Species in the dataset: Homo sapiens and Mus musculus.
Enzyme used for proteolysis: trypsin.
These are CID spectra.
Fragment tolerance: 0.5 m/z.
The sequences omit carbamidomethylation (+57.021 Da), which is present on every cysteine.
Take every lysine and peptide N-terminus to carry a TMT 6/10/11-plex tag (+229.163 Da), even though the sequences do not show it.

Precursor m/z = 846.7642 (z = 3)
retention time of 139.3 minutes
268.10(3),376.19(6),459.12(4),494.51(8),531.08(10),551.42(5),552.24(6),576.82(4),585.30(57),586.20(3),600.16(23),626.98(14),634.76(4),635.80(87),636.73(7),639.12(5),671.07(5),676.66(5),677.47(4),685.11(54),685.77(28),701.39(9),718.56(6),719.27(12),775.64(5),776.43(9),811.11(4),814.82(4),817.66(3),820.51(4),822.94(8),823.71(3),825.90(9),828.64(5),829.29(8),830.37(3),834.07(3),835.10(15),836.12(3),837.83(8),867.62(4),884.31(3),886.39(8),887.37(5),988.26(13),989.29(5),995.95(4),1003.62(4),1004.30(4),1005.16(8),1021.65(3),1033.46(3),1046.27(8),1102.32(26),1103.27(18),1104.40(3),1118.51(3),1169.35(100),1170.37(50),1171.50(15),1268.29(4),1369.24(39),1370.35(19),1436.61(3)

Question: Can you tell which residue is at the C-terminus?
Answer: Arginine [R].

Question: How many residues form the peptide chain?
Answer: Residue count: 22.

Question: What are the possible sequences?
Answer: GNAGDCLANPAVPWGQGIDIQR
Estimated probability: 0.99

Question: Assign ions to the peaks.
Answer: y4+ = 531.08; y6+ = 701.39; y7+ = 829.29; y8+ = 886.39; y10+ = 1169.35; y10++ = 585.30; y11++ = 634.76; y13+ = 1436.61; y13++ = 719.27; y14++ = 775.64; b8+ = 988.26; b8++ = 494.51; b9+ = 1102.32; b10++ = 600.16; b11++ = 635.80; b12+ = 1369.24; b12++ = 685.11; b18++ = 1004.30; b20++ = 1118.51; y7+ iso1 = 830.37; y8+ iso1 = 887.37; b8+ iso1 = 989.29; b9+ iso1 = 1103.27; y10+ iso1 = 1170.37; b12+ iso1 = 1370.35

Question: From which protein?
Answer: Glutamate receptor 1 (GRIA1, P42261, Homo sapiens), residues 318 to 339 (other genes whose proteins hold it: 1).

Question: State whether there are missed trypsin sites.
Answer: No.